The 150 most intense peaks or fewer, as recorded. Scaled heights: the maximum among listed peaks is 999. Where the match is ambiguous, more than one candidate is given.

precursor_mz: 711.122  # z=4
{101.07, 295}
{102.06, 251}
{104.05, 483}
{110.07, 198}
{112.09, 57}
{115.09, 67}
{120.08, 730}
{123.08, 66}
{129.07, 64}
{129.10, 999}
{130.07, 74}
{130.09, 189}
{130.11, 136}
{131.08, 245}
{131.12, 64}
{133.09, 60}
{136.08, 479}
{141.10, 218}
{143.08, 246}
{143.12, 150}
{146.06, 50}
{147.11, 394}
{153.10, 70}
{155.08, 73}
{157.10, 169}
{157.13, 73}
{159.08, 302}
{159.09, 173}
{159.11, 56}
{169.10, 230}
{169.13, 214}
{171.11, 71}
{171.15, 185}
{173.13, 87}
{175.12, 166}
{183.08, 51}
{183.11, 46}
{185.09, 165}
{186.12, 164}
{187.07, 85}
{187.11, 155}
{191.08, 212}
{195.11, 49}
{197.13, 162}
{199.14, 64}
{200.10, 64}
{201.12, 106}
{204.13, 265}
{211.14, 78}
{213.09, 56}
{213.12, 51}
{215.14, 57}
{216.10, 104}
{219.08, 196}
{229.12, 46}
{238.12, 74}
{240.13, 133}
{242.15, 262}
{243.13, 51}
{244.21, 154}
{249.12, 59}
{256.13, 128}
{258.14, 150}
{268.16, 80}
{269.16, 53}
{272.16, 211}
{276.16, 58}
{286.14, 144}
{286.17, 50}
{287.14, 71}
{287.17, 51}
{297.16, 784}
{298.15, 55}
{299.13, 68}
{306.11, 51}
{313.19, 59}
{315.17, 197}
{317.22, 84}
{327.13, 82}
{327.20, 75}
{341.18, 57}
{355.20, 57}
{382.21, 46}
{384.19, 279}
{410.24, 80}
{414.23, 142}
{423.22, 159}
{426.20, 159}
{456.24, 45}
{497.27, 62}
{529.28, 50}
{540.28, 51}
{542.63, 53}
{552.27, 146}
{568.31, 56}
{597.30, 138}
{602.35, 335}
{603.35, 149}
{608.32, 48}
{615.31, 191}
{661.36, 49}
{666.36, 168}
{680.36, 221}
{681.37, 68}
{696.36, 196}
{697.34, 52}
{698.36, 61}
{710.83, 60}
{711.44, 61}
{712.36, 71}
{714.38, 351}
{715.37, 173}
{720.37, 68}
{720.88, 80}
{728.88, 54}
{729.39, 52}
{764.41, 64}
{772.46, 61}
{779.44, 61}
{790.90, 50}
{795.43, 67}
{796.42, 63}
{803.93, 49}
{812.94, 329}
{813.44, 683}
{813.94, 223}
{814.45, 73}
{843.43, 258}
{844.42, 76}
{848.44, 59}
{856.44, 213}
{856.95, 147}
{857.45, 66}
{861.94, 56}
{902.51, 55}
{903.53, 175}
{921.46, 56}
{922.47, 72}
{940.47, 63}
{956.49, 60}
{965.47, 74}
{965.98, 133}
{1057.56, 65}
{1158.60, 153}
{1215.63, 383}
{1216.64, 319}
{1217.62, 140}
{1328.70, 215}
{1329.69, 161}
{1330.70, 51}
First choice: SALQSAGVVVSMSPAQLGTTIYKEFEK, 0.99
Calculated mass: 2840.4630 Da
Protein: Succinate--CoA ligase [ADP/GDP-forming] subunit alpha, mitochondrial (SUCLG1, P53597)
Location: 316-342
Measured neutral mass: 2840.459 Da
Residues whose order the peaks leave open: S1-A2, Q4-G7, S11-M12
Marked peaks: [(101.07, "Q immonium"), (102.06, "E immonium"), (104.05, "M immonium"), (120.08, "F immonium"), (129.07, "internal AG"), (129.10, "y1-H2O"), (130.07, "y2-NH3++"), (130.09, "y1-NH3"), (130.11, "y1-H2O 13C"), (131.08, "a2"), (136.08, "Y immonium"), (141.10, "internal PA-CO"), (143.12, "internal LG-CO"), (147.11, "y1"), (157.10, "internal GV"), (159.08, "b2"), (159.11, "internal VS-CO"), (169.10, "internal PA"), (171.11, "internal LG"), (171.15, "internal VV-CO"), (185.09, "internal SP"), (187.11, "internal VS"), (191.08, "internal SM-CO"), (197.13, "internal TI-H2O"), (199.14, "internal VV"), (200.10, "internal AQ"), (215.14, "internal TI"), (216.10, "internal QS"), (219.08, "internal SM"), (238.12, "internal SPA-H2O"), (242.15, "internal LQ"), (256.13, "internal SPA"), (258.14, "y2-H2O"), (268.16, "internal VVS-H2O"), (272.16, "b3"), (276.16, "y2"), (286.17, "internal VVS"), (297.16, "internal PAQ"), (306.11, "internal SMS"), (313.19, "internal ALQ"), (315.17, "internal SAGV"), (327.20, "internal AGVV"), (382.21, "b4-H2O"), (384.19, "internal SPAQ"), (410.24, "internal PAQL"), (423.22, "y3"), (529.28, "y8++"), (540.28, "b6-H2O"), (552.27, "y4"), (568.31, "internal PAQLGT"), (597.30, "b7-H2O"), (608.32, "y10++"), (615.31, "b7"), (680.36, "y5"), (696.36, "b8-H2O"), (697.34, "b8-NH3"), (714.38, "b8"), (720.37, "y12-NH3++"), (720.88, "y12-NH3++ 13C"), (728.88, "y12++"), (764.41, "y13++"), (795.43, "b9-H2O"), (796.42, "b9-NH3"), (803.93, "y14-H2O++"), (812.94, "y14++"), (813.44, "b9"), (843.43, "y6"), (844.42, "y6 13C"), (856.44, "y15++"), (856.95, "y15++ 13C"), (857.45, "y15++ 13C2"), (956.49, "y7"), (965.47, "y17++"), (1057.56, "y8"), (1158.60, "y9"), (1215.63, "y10"), (1216.64, "y10 13C"), (1217.62, "b13"), (1328.70, "y11")]

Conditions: The sample comes from Homo sapiens. The data were collected using HCD fragmentation.